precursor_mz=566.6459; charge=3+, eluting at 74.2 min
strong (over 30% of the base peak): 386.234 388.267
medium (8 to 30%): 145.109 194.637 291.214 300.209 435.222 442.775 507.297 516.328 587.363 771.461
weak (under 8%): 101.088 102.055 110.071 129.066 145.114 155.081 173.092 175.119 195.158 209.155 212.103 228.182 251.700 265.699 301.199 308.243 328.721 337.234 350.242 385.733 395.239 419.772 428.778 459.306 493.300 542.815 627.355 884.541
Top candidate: (+144.10)-K(+144.10)LS(+79.97)GDLEAGAPK(+144.10)
Certainty: 99%
Next best: nothing close
Modifications: an iTRAQ 4-plex tag on the N-terminus, an iTRAQ 4-plex tag on K1, phosphorylation on S3 and an iTRAQ 4-plex tag on K12
Chemical formula: C63[13C]9H125N17[15N]3O24P
Calculated mass: 1696.9126 Da
Precursor error: +1.9 ppm
Intensity explained: 83%
Backbone bonds with an ion: 8 of 11
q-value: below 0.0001
Protein match: Treacle protein (Tcof1, O08784)
Position in protein: 1189-1200
Peak identities: imm. E 102.06, int AG 129.07, intact tag 145.11, y2++ 194.64, b1++ 209.16, b2++ 265.70, y1 291.21, b3-H3PO4++ 300.21, b4-H3PO4++ 328.72, b5-H3PO4++ 386.23, y2 388.27, b5++ 435.22, b6-H3PO4++ 442.78, y3 459.31, b7-H3PO4++ 507.30, y4 516.33, b8-H3PO4++ 542.82, y5 587.36, b5-H3PO4 771.46, b6-H3PO4 884.54

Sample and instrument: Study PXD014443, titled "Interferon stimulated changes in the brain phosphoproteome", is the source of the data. The analysed material came from Mus musculus. Recorded for this sample: material: primary astrocytes; extract: singly phosphorylated peptides; fraction: 2. Digestion enzyme: trypsin. What were the spectra measured on? Q Exactive.